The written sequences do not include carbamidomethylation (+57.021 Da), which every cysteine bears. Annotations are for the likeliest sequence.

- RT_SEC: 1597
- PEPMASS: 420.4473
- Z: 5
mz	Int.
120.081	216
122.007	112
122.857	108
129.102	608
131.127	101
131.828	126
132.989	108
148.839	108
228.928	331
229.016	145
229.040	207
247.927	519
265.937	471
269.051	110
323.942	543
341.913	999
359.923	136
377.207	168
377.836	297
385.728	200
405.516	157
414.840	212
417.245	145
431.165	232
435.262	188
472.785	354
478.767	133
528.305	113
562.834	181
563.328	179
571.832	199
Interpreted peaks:
472.785 → y8²⁺
571.832 → y10²⁺
385.728 → b7²⁺
435.262 → b8²⁺
562.834 → y10-H2O²⁺
563.328 → y10-NH3²⁺
Match: KVIRSADVSPTTEGVKRRV
Estimated confidence: about even, 60%
Other candidates: none
Precursor neutral mass: 2097.200 Da

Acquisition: The biological source of the sample is Homo sapiens. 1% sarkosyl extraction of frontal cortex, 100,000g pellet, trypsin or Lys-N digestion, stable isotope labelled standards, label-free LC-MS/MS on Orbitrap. The sample: material: frontal cortex; clinical group: Alzheimer's disease. Enzyme: Lys-N. Data were collected with HCD fragmentation on Orbitrap Eclipse.